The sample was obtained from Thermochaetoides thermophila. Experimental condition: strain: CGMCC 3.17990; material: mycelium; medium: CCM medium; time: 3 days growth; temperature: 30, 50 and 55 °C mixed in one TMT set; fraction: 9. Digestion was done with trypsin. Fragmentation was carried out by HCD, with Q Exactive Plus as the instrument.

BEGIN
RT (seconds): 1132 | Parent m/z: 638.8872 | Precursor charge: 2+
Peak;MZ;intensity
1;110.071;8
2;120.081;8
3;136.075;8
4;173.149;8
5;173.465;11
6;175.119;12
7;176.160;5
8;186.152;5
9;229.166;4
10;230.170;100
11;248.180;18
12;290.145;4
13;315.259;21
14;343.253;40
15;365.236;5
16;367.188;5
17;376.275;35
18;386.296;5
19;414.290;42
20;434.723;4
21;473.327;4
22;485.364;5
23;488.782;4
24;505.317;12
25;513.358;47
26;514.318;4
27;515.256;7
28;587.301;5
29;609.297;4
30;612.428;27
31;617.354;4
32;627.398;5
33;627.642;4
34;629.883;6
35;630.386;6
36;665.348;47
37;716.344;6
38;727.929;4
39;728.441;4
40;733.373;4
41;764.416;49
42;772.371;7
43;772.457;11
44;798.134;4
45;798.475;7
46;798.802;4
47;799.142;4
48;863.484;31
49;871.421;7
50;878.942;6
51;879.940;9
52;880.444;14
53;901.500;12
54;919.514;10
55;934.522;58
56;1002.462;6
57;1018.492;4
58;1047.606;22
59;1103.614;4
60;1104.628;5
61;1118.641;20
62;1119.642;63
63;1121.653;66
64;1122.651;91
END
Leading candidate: [TMT6plex]-LAVVC[Carbamidomethyl]EK[TMT6plex] (prob. 99%)
Modified residues: a TMT 6/10/11-plex tag on the N-terminus, carbamidomethylation on C5 and a TMT 6/10/11-plex tag on K7 | Chemical formula: C51[13C]8H103N11[15N]2O15S | Mass error: -2.2 ppm | Share of listed intensity explained: 52% | Backbone bonds with an ion: 6 of 6 | Protein's organism: Chaetomium thermophilum | Observed mass: 1275.760 Da | Order not fixed by the main ion series: none
Peak assignments: 230.170 tag ion, 315.259 a1, 343.253 b1, 376.275 y1, 386.296 a2, 414.290 b2, 485.364 a3, 505.317 y2, 513.358 b3, 612.428 b4, 629.883 precursor-H2O++, 630.386 precursor-H2O++ iso1, 665.348 y3, 764.416 y4, 772.457 b5, 863.484 y5, 901.500 b6, 934.522 y6